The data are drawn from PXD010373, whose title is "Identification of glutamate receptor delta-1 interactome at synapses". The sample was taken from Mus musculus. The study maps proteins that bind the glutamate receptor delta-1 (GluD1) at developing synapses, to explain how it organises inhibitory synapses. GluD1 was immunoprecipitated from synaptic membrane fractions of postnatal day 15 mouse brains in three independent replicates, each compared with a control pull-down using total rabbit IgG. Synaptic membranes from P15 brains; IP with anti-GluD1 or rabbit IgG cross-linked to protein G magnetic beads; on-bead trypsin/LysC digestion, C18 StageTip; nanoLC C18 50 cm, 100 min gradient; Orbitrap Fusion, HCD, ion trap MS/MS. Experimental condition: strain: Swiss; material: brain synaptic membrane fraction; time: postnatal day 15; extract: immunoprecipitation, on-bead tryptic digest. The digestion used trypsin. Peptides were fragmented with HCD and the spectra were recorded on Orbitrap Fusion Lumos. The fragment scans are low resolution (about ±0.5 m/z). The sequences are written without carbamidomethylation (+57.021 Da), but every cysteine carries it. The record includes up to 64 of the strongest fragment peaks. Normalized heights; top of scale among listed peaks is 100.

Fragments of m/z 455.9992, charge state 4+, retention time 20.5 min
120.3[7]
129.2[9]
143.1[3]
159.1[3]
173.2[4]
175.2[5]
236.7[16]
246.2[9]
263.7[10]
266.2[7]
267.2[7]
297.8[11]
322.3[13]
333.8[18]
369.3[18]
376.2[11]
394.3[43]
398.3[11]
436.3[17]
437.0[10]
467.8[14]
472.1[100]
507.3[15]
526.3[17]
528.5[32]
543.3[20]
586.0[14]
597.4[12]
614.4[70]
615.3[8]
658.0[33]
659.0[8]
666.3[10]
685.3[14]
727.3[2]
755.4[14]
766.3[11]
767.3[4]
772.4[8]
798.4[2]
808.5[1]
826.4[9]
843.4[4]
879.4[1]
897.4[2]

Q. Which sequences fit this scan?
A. HQQLSGDLAVEKRPSR
Probability: 99%

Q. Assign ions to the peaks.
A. y8^2+ = 472.1, y11^2+ = 614.4, b3 = 394.3, y12^2+ = 658.0, y9^2+ = 528.5, y7^2+ or b12^3+ = 436.3, b4 = 507.3, y6-NH3 = 755.4, y10^2+ = 586.0, y5^2+ = 322.3, b3-H2O = 376.2, b7 = 766.3, b5^2+ = 297.8, y6 = 772.4, b2 = 266.2, y1 = 175.2, b7 iso1 = 767.3, b8 = 879.4

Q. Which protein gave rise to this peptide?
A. Microtubule-associated serine/threonine-protein kinase 1 (Mast1, Q9R1L5), residues 891 to 906.

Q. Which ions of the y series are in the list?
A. y1, y5, y6, y8, y9, y10, y11 and y12.

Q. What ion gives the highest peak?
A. mz=472.1; ion=y8^2+; description=the last 8 residues (AVEKRPSR), charge 2+

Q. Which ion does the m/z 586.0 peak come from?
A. The m/z 586.0 peak is y10^2+, meaning the last 10 residues (DLAVEKRPSR), charge 2+.